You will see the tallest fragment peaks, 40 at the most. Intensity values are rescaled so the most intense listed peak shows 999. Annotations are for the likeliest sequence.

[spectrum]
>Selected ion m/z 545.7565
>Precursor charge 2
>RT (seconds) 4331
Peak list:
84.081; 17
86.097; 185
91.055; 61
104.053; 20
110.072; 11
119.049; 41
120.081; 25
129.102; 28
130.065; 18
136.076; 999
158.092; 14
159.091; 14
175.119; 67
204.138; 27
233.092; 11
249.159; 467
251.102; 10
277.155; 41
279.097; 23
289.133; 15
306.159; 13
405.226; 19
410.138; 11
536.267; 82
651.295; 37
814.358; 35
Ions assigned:
86.097  L/I immonium
104.053  M immonium
136.076  Y immonium
158.092  y1-NH3
175.119  y1
249.159  a2
251.102  internal YD-CO
277.155  b2
279.097  internal YD
289.133  y2-NH3
306.159  y2
405.226  y3
410.138  internal YDM
536.267  y4
651.295  y5
814.358  y6
First choice: YLYDMVMR (0.99)
Calculated monoisotopic mass: 1089.4987 Da | Precursor mass error: -0.3 ppm | Explained intensity: 89% | Cleavages seen: 6 of 7 | Protein match: UPF0435 protein BG04_2660 (BG04_2660, A0A0B6AR55) | Protein positions: 45-52 | Taxon: Priestia megaterium | Measured neutral mass: 1089.498 Da

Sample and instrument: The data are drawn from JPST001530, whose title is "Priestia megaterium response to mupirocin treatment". The material is from Priestia megaterium NBRC 15308 = ATCC 14581. Recorded for this sample: strain: NBRC 15308 (ATCC 14581). Digestion was done with trypsin. Instrument used: Q Exactive.